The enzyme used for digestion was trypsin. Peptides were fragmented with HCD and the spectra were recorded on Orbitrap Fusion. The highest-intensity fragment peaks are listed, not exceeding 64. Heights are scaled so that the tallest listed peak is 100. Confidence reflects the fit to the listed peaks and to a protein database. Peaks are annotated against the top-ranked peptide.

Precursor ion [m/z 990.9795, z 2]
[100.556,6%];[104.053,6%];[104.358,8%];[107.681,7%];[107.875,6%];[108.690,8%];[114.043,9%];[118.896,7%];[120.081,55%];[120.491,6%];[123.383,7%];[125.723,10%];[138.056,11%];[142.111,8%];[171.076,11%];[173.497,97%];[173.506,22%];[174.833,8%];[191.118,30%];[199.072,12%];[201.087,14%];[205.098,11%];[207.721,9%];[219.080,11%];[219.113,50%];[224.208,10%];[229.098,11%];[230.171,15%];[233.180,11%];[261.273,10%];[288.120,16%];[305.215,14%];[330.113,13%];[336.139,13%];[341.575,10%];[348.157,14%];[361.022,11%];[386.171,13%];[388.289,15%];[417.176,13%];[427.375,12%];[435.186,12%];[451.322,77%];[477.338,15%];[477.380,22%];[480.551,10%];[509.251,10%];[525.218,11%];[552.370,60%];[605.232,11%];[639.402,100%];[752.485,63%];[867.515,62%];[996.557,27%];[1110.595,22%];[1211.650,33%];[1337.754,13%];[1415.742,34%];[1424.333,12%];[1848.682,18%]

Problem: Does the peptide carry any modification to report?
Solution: Yes, the peptide bears a TMTpro tag on K15.

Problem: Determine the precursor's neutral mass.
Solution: 1979.944 Da, the result of (m/z minus 1.00728) times 2.

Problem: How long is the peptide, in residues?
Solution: 15 residues in total.

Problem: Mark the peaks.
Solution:
m/z 451.322: y1 +K[TMTpro]
m/z 552.370: y2 +T
m/z 639.402: y3 +S
m/z 752.485: y4 +L
m/z 867.515: y5 +D
m/z 996.557: y6 +E
m/z 1110.595: y7 +N
m/z 1211.650: y8 +T
m/z 1415.742: y10 +GF
m/z 219.113: b2 +FA
m/z 348.157: b3 +E
m/z 435.186: b4 +S
m/z 417.176: b4-H2O
m/z 191.118: a2
m/z 201.087: internal AE
m/z 205.098: internal GF
m/z 219.080: internal SM
m/z 288.120: internal AES
m/z 336.139: internal MGF
m/z 104.053: imm. M
m/z 120.081: imm. F
m/z 305.215: cleaved tag

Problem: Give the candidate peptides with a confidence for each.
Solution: {"FAESMGFTNEDLSTK[TMTpro]": "99%"}

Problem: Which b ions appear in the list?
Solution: b2, b3 and b4.